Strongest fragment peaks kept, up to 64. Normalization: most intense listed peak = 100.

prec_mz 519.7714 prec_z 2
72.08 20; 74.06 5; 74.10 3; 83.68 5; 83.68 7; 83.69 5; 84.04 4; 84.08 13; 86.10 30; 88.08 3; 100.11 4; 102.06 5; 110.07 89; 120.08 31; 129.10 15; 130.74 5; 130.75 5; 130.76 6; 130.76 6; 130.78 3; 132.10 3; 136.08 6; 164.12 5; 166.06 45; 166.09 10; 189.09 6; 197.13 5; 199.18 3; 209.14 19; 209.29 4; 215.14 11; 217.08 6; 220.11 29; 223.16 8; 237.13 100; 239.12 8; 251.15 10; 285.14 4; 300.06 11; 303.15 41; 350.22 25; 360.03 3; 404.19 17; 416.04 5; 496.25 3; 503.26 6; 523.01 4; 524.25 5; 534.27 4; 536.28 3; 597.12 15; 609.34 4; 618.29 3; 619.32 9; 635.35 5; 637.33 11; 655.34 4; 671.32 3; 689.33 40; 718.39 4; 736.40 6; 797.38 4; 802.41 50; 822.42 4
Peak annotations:
ion	m/z
y(1) +F	166.09
y(2) +H	303.15
y(3) +T	404.19
y(4) +V	503.26
y(5) +D	618.29
y(6) +A	689.33
y(7) +I	802.41
b(2) +VH	237.13
b(3) +I	350.22
b(5) +AD	536.28
b(6) +V	635.35
b(7) +T	736.40
y(2)-H2O	285.14
y(6)-H2O	671.32
b(7)-H2O	718.39
a(2)	209.14
HI-CO internal	223.16
TH internal	239.12
HI internal	251.15
imm(V)	72.08
imm(T)	74.06
imm(L/I)	86.10
imm(H)	110.07
imm(F)	120.08
Plausible peptides:
  VHIADVTHF (0.99)
Mods: none | Monoisotopic mass: 1037.5294 Da | Share of listed intensity explained: 64% | Bond coverage: 7 of 8 | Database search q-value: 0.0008 | Source protein: DIS3-like exonuclease 1 (DIS3L, Q8TF46) | Order taken from the database: V1-H2

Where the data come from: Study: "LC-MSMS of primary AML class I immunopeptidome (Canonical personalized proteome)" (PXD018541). The sample originates from Homo sapiens. The sample: material: leukemic blasts; clinical group: acute myeloid leukemia; extract: MHC class I peptides. Proteolytic digestion was not part of the sample preparation. Spectrometer: Q Exactive HF.